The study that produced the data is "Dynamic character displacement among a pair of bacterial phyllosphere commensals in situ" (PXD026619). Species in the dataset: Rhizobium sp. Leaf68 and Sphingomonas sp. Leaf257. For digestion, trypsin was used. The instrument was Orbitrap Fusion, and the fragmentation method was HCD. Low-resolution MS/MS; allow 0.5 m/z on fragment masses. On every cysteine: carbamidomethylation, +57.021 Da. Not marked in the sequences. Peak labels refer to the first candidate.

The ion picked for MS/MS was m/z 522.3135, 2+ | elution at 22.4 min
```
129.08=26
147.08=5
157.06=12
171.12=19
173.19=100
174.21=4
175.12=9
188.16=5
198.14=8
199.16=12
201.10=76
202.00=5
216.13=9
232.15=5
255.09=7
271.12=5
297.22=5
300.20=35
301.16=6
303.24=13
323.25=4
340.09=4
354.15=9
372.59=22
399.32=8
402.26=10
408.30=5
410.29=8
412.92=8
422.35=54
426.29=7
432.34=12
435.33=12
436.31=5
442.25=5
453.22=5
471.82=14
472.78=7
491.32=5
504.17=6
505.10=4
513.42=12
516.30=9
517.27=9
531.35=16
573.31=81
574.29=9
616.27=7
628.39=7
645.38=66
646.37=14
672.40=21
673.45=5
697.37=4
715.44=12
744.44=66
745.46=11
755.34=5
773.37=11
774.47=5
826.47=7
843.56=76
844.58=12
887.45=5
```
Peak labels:
173.19  a2
843.56  y7
201.10  b2
744.44  y6
645.38  y5
422.35  y7^2
300.20  b3
129.08  y1-18
531.35  y4
471.82  y8^2
646.37  y5 iso1
303.24  y2
432.34  y3
844.58  y7 iso1
745.46  y6 iso1
399.32  b4
826.47  y7-17
628.39  y5-17
147.08  y1
323.25  y5^2
Candidate: TVVVNVERK - 0.99
Chemical formula: C45H82N14O14 | Error: -1.0 ppm | Explained intensity: 59% | Bond coverage: 8 of 8 | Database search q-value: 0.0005 | Protein match: Small ribosomal subunit protein uS17 (rpsQ, A0ABU5LV96) | Precursor neutral mass: 1042.612 Da | Order taken from the database: none